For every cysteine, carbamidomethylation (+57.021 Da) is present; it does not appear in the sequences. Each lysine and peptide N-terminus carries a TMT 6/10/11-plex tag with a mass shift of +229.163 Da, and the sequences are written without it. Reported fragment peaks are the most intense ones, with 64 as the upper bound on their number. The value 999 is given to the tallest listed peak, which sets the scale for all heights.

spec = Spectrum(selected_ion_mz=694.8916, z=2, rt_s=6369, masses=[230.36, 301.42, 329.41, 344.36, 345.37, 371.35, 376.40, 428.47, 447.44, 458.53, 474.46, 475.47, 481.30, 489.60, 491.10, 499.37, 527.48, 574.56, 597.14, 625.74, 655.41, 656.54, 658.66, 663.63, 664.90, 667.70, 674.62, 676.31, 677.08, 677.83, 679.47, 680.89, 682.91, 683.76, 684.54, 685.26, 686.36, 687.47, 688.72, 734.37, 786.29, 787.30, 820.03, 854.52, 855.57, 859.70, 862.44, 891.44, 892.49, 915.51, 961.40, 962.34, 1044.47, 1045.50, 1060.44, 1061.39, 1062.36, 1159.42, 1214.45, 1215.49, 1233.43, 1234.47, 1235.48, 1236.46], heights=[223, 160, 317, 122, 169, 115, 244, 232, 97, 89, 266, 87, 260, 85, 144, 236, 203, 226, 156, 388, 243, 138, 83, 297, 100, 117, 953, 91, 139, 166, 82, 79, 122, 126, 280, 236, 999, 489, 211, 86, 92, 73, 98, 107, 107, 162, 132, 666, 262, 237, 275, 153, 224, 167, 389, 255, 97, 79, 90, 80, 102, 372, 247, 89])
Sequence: VVVQMEEVAR
Reliability: firm, 99%
Other possibilities: none in contention
Molecular formula: C57[13C]4H106N15[15N]O18S
Precursor error: -0.7 ppm
Bond coverage: 7 of 9
Protein match: Matrix metalloproteinase-15 (MMP15, P51511)
Position in protein: 613-622
Neutral mass: 1387.769 Da
Residues whose order the peaks leave open: V8-R10
Explained peaks:
b1 329.41
y3 345.37
b2 428.47
y4 474.46
y4 isotope 475.47
y8²⁺ 481.30
a3 499.37
b3 527.48
b4 655.41
b4 isotope 656.54
p-H2O²⁺ 686.36
y6 734.37
b5 786.29
y7 862.44
b6 915.51
y8 961.40
y8 isotope 962.34
b7 1044.47
b7 isotope 1045.50
y9 1060.44
y9 isotope 1061.39

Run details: This sample is of Homo sapiens origin. Experimental condition: extract: streptavidin enrichment of proximity-biotinylated plasma membrane proteins. Digestion of the proteins employed trypsin. Spectra were acquired by CID fragmentation; the instrument was Orbitrap Fusion Lumos. The fragment scans are low resolution (about ±0.5 m/z).